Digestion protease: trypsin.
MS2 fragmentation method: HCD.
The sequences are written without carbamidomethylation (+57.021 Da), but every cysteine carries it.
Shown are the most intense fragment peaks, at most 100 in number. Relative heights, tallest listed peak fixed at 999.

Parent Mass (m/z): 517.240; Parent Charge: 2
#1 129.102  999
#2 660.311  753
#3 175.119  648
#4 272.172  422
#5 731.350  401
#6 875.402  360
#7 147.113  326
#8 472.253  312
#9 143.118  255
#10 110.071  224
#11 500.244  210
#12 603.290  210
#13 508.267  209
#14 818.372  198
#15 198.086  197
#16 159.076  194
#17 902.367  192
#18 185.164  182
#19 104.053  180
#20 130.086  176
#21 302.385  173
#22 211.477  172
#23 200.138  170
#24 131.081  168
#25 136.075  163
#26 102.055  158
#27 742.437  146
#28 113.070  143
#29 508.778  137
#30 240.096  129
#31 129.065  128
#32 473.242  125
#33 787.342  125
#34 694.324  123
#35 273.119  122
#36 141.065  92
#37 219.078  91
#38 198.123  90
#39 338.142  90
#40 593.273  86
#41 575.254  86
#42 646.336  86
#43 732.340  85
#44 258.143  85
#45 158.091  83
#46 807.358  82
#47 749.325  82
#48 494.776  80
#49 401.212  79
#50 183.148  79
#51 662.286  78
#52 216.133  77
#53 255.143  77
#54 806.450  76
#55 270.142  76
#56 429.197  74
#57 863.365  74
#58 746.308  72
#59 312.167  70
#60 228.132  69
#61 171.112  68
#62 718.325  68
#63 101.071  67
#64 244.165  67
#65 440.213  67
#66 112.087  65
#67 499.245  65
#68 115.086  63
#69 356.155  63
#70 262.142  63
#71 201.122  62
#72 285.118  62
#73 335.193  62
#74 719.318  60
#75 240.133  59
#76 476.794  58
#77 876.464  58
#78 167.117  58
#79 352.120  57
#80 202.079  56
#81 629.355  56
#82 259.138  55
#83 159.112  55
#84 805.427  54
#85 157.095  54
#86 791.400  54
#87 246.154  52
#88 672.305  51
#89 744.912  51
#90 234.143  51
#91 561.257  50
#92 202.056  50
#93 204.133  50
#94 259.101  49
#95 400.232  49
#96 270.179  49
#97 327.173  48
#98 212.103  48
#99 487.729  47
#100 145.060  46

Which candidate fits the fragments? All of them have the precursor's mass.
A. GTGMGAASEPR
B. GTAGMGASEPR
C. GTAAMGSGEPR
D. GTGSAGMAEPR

Option D, GTGSAGMAEPR.

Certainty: firm
Peak annotations:
ion	m/z
y1 +R	175.119
y2 +P	272.172
y3 +E	401.212
y4 +A	472.253
y5 +M	603.290
y6 +G	660.311
y7 +A	731.350
y8 +S	818.372
y9 +G	875.402
b2 +GT	159.076
y1-17	158.091
y2-17	255.143
y9-18^2	429.197
b2-18	141.065
b3-18	198.086
b4-18	285.118
b5-18	356.155
a2	131.081
int(GSAG)	273.119
Imm-E	102.055
Imm-M	104.053
Imm-R-17	112.087